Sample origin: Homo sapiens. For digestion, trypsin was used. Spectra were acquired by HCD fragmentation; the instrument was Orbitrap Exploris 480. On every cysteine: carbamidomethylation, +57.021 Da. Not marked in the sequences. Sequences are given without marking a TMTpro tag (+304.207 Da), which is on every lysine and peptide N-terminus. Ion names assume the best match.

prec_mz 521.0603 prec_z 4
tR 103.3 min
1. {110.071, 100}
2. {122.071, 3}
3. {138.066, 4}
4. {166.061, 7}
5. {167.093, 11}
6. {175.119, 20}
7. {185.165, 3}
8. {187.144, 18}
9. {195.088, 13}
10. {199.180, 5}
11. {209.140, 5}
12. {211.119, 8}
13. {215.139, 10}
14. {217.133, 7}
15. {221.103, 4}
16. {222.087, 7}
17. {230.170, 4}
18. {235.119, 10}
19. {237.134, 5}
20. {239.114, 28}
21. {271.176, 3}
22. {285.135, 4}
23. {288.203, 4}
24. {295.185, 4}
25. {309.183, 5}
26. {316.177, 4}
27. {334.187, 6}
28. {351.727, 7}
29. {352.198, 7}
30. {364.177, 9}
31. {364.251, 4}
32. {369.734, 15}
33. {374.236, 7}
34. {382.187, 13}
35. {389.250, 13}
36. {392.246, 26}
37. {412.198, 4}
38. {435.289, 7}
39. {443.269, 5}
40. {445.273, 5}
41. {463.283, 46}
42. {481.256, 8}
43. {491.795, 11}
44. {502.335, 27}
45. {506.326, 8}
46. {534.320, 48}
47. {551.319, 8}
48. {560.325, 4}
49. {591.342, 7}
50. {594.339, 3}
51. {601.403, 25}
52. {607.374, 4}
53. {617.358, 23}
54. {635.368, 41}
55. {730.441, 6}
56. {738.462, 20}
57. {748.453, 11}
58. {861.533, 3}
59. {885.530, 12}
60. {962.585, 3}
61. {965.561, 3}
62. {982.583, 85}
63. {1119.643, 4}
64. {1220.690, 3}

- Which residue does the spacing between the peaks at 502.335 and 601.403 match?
  With a residue mass of 99.068, valine (V) matches the gap of 99.068.

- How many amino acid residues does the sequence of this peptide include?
  It has 16 residues.

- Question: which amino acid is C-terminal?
  Arginine (R)

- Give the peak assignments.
  175.12 = y1 +R | 288.20 = y2 +L | 389.25 = y3 +T | 502.34 = y4 +I | 601.40 = y5 +V | 738.46 = y6 +H | 369.73 = y6²⁺ | 885.53 = y7 +F | 443.27 = y7²⁺ | 982.58 = y8 +P | 491.80 = y8²⁺ | 1119.64 = y9 +H | 560.33 = y9²⁺ | 1220.69 = y10 +T | 392.25 = b1 +S | 463.28 = b2 +A | 534.32 = b3 +A | 635.37 = b4 +T | 748.45 = b5 +L | 861.53 = b6 +I | 962.59 = b7 +T | 271.18 = y2-NH3 | 965.56 = y8-NH3 | 551.32 = y9-H2O²⁺ | 445.27 = b2-H2O | 617.36 = b4-H2O | 730.44 = b5-H2O | 364.25 = a1 | 435.29 = a2 | 506.33 = a3 | 607.37 = a4 | 187.14 = internal TL-CO | 209.14 = internal HV-CO | 211.12 = internal TH-CO | 215.14 = internal TL | 221.10 = internal TH-H2O | 235.12 = internal HP | 237.13 = internal HV | 239.11 = internal TH | 285.14 = internal FH | 334.19 = internal ITH-H2O | 352.20 = internal ITH | 382.19 = internal HPF | 481.26 = internal PFHV | 594.34 = internal PFHVI | 110.07 = imm H

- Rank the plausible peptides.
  {"SAATLITHPFHVITLR": "99%"}

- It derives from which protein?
  Mitochondrial carrier homolog 2 (MTCH2, Q9Y6C9), residues 132 to 147.

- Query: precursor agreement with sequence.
  The m/z should be 521.0602 in theory, so the error is +0.1 ppm.

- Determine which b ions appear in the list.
  b1, b2, b3, b4, b5, b6 and b7.